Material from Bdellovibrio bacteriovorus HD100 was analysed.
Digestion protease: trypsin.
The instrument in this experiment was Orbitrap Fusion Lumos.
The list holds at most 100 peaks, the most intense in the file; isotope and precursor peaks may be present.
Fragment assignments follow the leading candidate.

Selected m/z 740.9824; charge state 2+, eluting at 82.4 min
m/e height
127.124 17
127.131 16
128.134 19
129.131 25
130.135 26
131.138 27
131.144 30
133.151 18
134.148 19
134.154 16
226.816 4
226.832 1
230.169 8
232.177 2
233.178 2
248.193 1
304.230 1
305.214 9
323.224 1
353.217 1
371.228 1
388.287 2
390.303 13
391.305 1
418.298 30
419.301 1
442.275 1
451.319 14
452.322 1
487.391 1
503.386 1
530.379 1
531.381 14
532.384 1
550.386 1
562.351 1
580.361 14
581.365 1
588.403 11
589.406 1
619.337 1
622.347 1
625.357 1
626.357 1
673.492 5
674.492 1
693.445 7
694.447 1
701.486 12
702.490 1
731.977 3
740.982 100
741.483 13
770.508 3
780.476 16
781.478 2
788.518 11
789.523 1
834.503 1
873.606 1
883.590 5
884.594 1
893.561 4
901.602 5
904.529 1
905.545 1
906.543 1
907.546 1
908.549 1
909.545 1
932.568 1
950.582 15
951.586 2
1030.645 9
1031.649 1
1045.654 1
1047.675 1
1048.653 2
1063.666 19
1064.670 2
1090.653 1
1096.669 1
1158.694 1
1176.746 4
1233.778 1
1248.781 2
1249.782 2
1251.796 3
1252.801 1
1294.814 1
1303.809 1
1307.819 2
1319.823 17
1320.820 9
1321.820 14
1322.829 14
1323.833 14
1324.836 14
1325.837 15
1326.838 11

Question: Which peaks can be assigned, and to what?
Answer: 127.124 reporter ion | 127.131 reporter ion | 128.134 reporter ion | 129.131 reporter ion | 130.135 reporter ion | 131.138 reporter ion | 131.144 reporter ion | 133.151 reporter ion | 134.148 reporter ion | 134.154 reporter ion | 305.214 whole tag | 371.228 internal-LGLS | 390.303 a1 | 391.305 a1 13C | 418.298 b1 | 419.301 b1 13C | 451.319 y1 | 452.322 y1 13C | 503.386 a2 | 531.381 b2 | 532.384 b2 13C | 562.351 y2-H2O | 580.361 y2 | 581.365 y2 13C | 588.403 b3 | 589.406 b3 13C | 673.492 a4 | 674.492 a4 13C | 693.445 y3 | 694.447 y3 13C | 701.486 b4 | 702.490 b4 13C | 731.977 p-H2O^2 | 740.982 p^2 | 741.483 p^2 13C | 770.508 b5-H2O | 780.476 y4 | 781.478 y4 13C | 788.518 b5 | 789.523 b5 13C | 873.606 a6 | 883.590 b6-H2O | 884.594 b6-H2O 13C | 893.561 y5 | 901.602 b6 | 932.568 y6-H2O | 950.582 y6 | 951.586 y6 13C | 1030.645 b7 | 1031.649 b7 13C | 1045.654 y7-H2O | 1063.666 y7 | 1064.670 y7 13C

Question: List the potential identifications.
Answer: [+304.2071]-ILGLSIEK[+304.2071]
Confidence: near certain, 99%

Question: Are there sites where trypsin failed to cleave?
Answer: No.

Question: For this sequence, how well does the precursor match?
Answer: Using the theoretical m/z of 740.9834, one obtains an error of -1.3 ppm.

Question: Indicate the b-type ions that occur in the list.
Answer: b1, b2, b3, b4, b5, b6 and b7.

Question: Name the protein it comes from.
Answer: nitrite reductase (cytochrome; ammonia-forming) (nrfA, Q6MJF3), residues 433 to 440.